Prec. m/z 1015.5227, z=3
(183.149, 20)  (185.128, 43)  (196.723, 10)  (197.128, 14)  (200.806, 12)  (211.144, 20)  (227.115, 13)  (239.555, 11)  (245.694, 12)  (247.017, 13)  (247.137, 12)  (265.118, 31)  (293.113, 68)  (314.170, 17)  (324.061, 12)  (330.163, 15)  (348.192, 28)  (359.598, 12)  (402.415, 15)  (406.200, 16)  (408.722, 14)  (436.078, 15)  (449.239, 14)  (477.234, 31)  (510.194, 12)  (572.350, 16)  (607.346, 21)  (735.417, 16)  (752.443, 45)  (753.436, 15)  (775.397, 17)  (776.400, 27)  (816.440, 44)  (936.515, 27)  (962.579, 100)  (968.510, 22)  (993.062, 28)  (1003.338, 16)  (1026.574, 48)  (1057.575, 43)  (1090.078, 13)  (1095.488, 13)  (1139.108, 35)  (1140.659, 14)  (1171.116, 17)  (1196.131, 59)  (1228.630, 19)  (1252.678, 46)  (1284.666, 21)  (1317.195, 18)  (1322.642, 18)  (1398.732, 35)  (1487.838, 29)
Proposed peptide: AIYELNYELNNRPEWLPIPM(ox)NGILR (confidence 0.90)
Mass error: -4.2 ppm | Intensity explained: 46% | Backbone bonds with an ion: 9 of 24 | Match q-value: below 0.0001 | Protein match: Maltokinase (treS, Q8KAR7) | Taxon: Chlorobaculum tepidum | Neutral mass: 3043.546 Da
What each peak is:
  185.128 b2
  348.192 b3
  408.722 y7++
  449.239 a4
  477.234 b4
  572.350 y5
  752.443 y7-CH4SO
  816.440 y7
  936.515 y16-CH4SO++
  962.579 y9-CH4SO
  968.510 y16++
  1026.574 y9
  1139.108 y19-CH4SO++
  1171.116 y19++
  1252.678 y21-CH4SO++
  1284.666 y21++
  1322.642 b22++
  1487.838 y13-CH4SO

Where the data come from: The sample derives from Chlorobaculum tepidum TLS. Recorded for this sample: material: whole cell lysate; time: 40 hours post incubation. The proteins were cleaved with trypsin. Spectra were acquired by HCD fragmentation.